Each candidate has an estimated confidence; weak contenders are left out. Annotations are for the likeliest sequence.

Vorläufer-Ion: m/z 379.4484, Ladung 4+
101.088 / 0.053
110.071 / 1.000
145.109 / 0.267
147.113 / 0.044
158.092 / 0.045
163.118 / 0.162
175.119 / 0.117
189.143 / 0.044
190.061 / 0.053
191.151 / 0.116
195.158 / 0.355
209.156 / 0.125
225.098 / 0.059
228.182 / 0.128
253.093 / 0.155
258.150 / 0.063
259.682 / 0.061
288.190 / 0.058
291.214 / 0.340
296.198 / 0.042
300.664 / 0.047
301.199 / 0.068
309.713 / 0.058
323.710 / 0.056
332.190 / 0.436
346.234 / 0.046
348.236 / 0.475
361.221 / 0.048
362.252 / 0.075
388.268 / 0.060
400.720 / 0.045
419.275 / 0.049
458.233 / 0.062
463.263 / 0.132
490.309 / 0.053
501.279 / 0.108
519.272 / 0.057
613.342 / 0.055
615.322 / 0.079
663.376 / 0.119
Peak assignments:
  291.214 y1+ +K[+144.1021]
  348.236 y2+ +G
  463.263 y3+ +D
  300.664 y4++ +H
  209.156 b1++ +[+144.1021]-K[+144.1021]
  663.376 b3+ +MD
  332.190 b3++
  400.720 b4++ +H
  458.233 b5++ +D
  225.098 internal DH-CO
  253.093 internal DH
  110.071 imm. H
  145.109 tag ion
Assignment: [+144.1021]-K[+144.1021]MDHDHDGK[+144.1021]
Reliability: confident
Elemental formula: C55[13C]9H103N18[15N]3O19S
Backbone bonds with an ion: 7 of 8
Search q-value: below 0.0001
Protein match: Calaxin (Clxn, Q9D3N2)
Residues: 157-165
Protein's organism: Mus musculus
Observed mass: 1513.764 Da
Stretches of unproven order: M2-D3

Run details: The biological source of the sample is Mus musculus. Digestion: trypsin. Recorded on Q Exactive.